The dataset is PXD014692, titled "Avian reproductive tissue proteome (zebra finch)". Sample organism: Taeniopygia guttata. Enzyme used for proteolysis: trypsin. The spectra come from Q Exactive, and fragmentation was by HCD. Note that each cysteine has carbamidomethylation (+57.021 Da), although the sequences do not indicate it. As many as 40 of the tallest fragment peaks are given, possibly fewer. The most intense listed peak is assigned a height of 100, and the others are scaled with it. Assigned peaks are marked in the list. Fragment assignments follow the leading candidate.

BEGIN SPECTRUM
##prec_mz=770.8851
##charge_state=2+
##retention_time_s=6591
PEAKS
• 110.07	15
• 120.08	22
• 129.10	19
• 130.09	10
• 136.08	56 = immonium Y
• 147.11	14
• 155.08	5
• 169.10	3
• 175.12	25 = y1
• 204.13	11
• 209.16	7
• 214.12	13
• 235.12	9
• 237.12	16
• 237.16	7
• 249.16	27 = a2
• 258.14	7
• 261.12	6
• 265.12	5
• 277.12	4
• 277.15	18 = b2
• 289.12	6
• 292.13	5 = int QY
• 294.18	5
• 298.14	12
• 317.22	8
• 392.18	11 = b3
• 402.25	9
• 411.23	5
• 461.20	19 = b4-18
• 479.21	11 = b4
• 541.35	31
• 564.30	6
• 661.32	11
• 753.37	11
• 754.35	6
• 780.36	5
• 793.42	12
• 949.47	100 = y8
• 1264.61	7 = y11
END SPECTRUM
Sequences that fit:
1. YLDSIPSGQYLER [good, 90%]
Mods: none | Theoretical neutral mass: 1539.7569 Da | Bonds covered: 5 of 12 | Protein: Cyclin dependent kinase 1 (CDK1, H0Z4J5) | Order not shown by the fragments: Y1-L2, P6-E12